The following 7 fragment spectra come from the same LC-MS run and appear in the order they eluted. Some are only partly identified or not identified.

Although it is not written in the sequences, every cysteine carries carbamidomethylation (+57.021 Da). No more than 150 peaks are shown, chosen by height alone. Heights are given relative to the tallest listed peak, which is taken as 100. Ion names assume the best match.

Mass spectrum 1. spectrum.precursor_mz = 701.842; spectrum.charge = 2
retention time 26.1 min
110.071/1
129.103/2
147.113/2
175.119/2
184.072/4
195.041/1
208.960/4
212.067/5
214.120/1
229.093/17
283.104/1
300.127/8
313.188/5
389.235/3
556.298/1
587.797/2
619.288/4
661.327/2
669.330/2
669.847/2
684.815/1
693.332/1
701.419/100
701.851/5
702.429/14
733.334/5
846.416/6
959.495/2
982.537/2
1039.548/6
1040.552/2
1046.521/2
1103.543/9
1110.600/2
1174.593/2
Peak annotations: 110.071: Imm-H | 129.103: y1-H2O | 147.113: y1 | 212.067: b2-NH3 | 229.093: b2 | 283.104: b3-NH3 | 300.127: b3 | 587.797: y11^2 | 619.288: y5 | 669.330: y6-CH4SO | 693.332: p-NH3^2 | 733.334: y6 | 846.416: y7 | 959.495: y8 | 1039.548: y10-CH4SO | 1040.552: y10-CH4SO iso1 | 1046.521: y9 | 1103.543: y10 | 1174.593: y11
Possible peptides:
- NNAGSLLNHM(+15.99)STK | 99%
Calculated monoisotopic mass: 1401.6671 Da
Intensity explained: 35%
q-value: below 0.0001
Measured neutral mass: 1401.669 Da

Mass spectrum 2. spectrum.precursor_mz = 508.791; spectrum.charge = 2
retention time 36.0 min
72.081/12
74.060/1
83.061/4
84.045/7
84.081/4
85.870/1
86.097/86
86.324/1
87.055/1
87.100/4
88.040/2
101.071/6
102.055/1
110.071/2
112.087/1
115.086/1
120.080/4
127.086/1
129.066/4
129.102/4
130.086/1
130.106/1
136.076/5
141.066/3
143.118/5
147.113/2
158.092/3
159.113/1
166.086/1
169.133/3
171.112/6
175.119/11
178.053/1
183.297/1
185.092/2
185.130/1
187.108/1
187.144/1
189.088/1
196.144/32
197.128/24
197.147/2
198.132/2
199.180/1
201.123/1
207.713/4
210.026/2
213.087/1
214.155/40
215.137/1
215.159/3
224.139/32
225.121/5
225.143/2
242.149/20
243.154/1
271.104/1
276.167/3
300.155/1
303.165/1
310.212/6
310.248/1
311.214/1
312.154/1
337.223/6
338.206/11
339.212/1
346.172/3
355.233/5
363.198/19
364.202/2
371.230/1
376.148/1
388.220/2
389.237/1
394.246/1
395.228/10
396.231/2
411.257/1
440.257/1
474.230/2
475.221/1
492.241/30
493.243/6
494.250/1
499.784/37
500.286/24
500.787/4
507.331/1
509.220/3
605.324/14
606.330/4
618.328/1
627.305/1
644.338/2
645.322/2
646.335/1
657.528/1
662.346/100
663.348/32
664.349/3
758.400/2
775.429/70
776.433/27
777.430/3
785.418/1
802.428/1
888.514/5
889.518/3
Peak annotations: 74.060: Imm-T | 84.045: Imm-E-H2O | 86.097: Imm-L/I | 87.100: Imm-L/I iso1 | 101.071: a1 | 102.055: Imm-E | 112.087: Imm-R-NH3 | 143.118: int. IG-CO | 158.092: y1-NH3 | 171.112: int. IG | 175.119: y1 | 189.088: int. ST | 214.155: a2 | 215.159: a2 iso1 | 224.139: b2-H2O | 225.121: b2-NH3 | 225.143: b2-H2O iso1 | 242.149: b2 | 243.154: b2 iso1 | 276.167: y2 | 300.155: int. GLE | 303.165: y5^2 | 337.223: b3-H2O | 338.206: b3-NH3 | 339.212: b3-NH3 iso1 | 346.172: y3-NH3 | 355.233: b3 | 363.198: y3 | 364.202: y3 iso1 | 388.220: y7^2 | 394.246: b4-H2O | 395.228: b4-NH3 | 396.231: b4-NH3 iso1 | 474.230: y4-H2O | 492.241: y4 | 493.243: y4 iso1 | 494.250: y4 iso2 | 499.784: p-H2O^2 | 500.286: p-H2O^2 iso1 | 500.787: p-H2O^2 iso2 | 605.324: y5 | 606.330: y5 iso1 | 644.338: y6-H2O | 645.322: y6-NH3 | 662.346: y6 | 663.348: y6 iso1 | 664.349: y6 iso2 | 758.400: y7-NH3 | 775.429: y7 | 776.433: y7 iso1 | 777.430: y7 iso2 | 888.514: y8 | 889.518: y8 iso1
Possible peptides:
- QLIGLESTR | 99%
Calculated monoisotopic mass: 1015.5662 Da
Intensity explained: 81%
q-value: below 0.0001
Measured neutral mass: 1015.567 Da

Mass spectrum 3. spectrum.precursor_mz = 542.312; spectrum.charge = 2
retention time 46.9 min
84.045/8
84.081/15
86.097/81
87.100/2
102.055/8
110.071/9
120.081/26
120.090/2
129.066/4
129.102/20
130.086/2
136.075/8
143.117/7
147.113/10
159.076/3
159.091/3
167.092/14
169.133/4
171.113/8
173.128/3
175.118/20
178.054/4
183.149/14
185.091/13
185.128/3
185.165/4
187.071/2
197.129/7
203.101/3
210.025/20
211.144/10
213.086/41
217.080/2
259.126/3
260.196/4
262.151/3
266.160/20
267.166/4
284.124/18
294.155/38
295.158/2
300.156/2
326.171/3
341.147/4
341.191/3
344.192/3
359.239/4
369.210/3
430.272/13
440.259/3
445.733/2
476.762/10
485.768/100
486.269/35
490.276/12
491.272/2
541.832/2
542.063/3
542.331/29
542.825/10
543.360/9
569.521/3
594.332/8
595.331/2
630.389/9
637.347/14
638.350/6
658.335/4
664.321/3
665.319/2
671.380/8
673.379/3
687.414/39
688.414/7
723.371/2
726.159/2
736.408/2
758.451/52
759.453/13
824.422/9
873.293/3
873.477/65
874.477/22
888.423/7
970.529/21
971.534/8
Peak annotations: 86.097: Imm-L/I | 87.100: Imm-L/I iso1 | 129.066: int. AG | 159.076: int. DA-CO | 175.118: y1 | 183.149: a2 | 185.091: int. PD-CO | 185.128: int. LA | 187.071: int. DA | 211.144: b2 | 213.086: int. PD | 284.124: int. PDA | 326.171: b3 | 341.147: int. PDAG | 359.239: y3 | 430.272: y4 | 476.762: y10-H2O^2 | 485.768: y10^2 | 486.269: y10^2 iso1 | 630.389: y6 | 687.414: y7 | 688.414: y7 iso1 | 758.451: y8 | 759.453: y8 iso1 | 873.477: y9 | 874.477: y9 iso1 | 970.529: y10 | 971.534: y10 iso1
Possible peptides:
- IPDAGSLAAIR | 99%
Calculated monoisotopic mass: 1082.6084 Da
Intensity explained: 59%
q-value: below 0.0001
Measured neutral mass: 1082.609 Da

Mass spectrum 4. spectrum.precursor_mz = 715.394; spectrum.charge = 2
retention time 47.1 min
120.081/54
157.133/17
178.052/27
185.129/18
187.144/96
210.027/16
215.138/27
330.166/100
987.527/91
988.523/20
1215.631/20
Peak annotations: 187.144: a2 | 215.138: b2 | 330.166: b3 | 987.527: y9 | 988.523: y9 iso1 | 1215.631: y11
Possible peptides:
- TIDLPIVESTVDK | 90%
Calculated monoisotopic mass: 1428.7712 Da
Intensity explained: 73%
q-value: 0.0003
Measured neutral mass: 1428.773 Da

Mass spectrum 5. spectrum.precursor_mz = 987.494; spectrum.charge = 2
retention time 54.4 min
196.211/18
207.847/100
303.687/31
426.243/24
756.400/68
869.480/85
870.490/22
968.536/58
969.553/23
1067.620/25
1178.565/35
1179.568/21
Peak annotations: 426.243: y4 | 756.400: y8 | 869.480: y9 | 870.490: y9 iso1 | 968.536: y10 | 1067.620: y11
Possible peptides:
- TFLEDGDEVVISATAPGPR | 90%
Calculated monoisotopic mass: 1972.9742 Da
Intensity explained: 55%
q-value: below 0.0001
Measured neutral mass: 1972.973 Da

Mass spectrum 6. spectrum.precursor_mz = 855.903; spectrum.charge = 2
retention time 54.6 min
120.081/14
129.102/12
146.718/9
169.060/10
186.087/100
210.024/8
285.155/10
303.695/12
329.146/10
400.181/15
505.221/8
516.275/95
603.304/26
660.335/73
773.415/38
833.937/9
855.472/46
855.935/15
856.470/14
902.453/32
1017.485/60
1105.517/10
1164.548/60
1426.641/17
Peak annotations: 120.081: Imm-F | 129.102: y1-H2O | 169.060: b2-NH3 | 186.087: b2 | 285.155: b3 | 329.146: int. NVD | 400.181: b4 | 516.275: y6 | 603.304: y7 | 773.415: y9 | 902.453: y10 | 1017.485: y11 | 1164.548: y12 | 1426.641: y14
Possible peptides:
- ANVDFFDELGSPGGASK | 99%
Calculated monoisotopic mass: 1709.7897 Da
Intensity explained: 71%
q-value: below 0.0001
Measured neutral mass: 1709.791 Da

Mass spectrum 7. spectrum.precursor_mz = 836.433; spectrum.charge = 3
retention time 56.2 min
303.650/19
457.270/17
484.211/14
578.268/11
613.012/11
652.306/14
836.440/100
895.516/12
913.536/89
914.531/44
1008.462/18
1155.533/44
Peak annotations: 457.270: y8^2 | 484.211: b4 | 578.268: b11^2 | 652.306: b6 | 895.516: y8-H2O | 913.536: y8 | 1008.462: b10 | 1155.533: b11
Possible peptides:
- RPDDPALADGFYYLPTILDQVK | 60%
Measured neutral mass: 2506.277 Da

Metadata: The material is from Amycolatopsis mediterranei S699. The peptides come from proteins digested with trypsin. Spectrometer: Q Exactive.